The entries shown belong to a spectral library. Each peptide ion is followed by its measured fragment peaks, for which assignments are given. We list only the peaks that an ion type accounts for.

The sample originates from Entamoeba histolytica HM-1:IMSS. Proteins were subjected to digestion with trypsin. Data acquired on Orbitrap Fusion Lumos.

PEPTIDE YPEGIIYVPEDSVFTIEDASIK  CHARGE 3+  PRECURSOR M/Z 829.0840
[1363.6403,0.131] [b12]
[1345.6281,0.195] [b12-18]
[1324.6611,0.076] [y12]
[1122.6030,0.080] [y10]
[1023.5343,1.000] [y9]
[1005.5238,0.102] [y9-18]
[935.4861,1.000] [b8]
[907.4919,0.152] [a8]
[876.4662,0.665] [y8]
[836.4184,0.329] [b7]
[808.4236,0.099] [a7]
[775.4188,0.471] [y7]
[673.3549,0.374] [b6]
[662.3349,0.447] [y6]
[645.3643,0.094] [a6]
[560.2712,0.178] [b5]
[533.2921,0.209] [y5]
[532.2773,0.126] [a5]
[510.2920,0.165] [int PEGII]
[429.1617,0.231] [int PEDS]
[418.2661,0.215] [y4]
[397.2081,0.213] [int PEGI]
[347.2289,0.182] [y3]
[342.1294,0.540] [int PED]
[284.1241,0.132] [int PEG]
[260.1969,0.089] [y2]
[249.1234,0.108] [int FT]
[227.1026,0.366] [int PE]
[221.1284,0.115] [int FT-28]
[199.1077,0.187] [int PE-28]
Conf.: secure